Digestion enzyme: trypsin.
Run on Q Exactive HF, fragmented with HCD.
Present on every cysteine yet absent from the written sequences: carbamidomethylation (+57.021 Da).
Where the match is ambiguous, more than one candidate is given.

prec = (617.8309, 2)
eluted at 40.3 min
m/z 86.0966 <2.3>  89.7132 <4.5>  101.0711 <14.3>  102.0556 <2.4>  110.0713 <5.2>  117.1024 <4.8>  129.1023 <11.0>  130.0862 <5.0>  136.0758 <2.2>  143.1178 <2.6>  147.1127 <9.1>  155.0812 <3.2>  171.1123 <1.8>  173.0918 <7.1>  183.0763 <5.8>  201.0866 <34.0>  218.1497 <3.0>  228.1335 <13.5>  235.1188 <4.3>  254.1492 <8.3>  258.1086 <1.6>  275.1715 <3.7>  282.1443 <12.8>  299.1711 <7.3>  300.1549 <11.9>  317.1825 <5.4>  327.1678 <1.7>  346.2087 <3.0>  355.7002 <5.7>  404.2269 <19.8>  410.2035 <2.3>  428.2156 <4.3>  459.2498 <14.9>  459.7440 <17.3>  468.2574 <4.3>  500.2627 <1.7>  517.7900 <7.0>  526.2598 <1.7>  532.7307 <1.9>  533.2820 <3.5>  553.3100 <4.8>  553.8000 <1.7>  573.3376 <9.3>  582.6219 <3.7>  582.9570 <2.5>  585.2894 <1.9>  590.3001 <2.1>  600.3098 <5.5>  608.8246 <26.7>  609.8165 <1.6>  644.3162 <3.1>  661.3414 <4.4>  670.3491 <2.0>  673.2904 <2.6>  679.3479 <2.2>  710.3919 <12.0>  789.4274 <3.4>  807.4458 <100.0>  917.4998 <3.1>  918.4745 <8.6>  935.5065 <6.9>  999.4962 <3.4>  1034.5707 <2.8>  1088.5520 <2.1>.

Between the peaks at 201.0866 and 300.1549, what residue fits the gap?
The match is valine (V): gap 99.0683, residue mass 99.0684.

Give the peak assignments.
* 807.45 = y8+
* 201.09 = b2+
* 608.82 = precursor-H2O++
* 404.23 = y8++
* 459.74 = y9-NH3++
* 101.07 = Q immonium
* 228.13 = internal-VQ
* 282.14 = b3-H2O+
* 710.39 = y7+
* 300.15 = b3+
* 129.10 = y1-H2O+
* 573.34 = y6+
* 147.11 = y1+
* 918.47 = y9-NH3+
* 299.17 = internal-AVQ
* 173.09 = a2+
* 517.79 = y10++
* 935.51 = y9+
* 183.08 = b2-H2O+
* 355.70 = y7++
* 110.07 = H immonium
* 130.09 = y1-NH3+
* 553.31 = y11++
* 428.22 = b4+
* 235.12 = internal-PH
* 468.26 = y9++
* 275.17 = y3+
* 533.28 = internal-PHLNA
* 999.50 = b10-H2O+
* 644.32 = b6-H2O+
* 346.21 = y4+
* 218.15 = y2+
* 1034.57 = y10+
* 143.12 = internal-AV-CO
* 102.06 = a1+
* 86.10 = L/I immonium
* 410.20 = b4-H2O+
* 590.30 = internal-PHLNAG
* 1088.55 = b11+
* 171.11 = internal-AV

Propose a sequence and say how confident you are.
EAVQPHLNAGAK
Estimated confidence: high, 99%

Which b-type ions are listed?
b2, b3, b4 and b11.

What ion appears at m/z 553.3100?
The ion at m/z 553.3100 is y11++, corresponding to the last 11 residues (AVQPHLNAGAK), charge 2+.

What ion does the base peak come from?
m/z 807.4458 = y8+; the last 8 residues (PHLNAGAK), charge 1+.

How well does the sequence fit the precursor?
Theory gives m/z 617.8306; the error is then +0.5 ppm.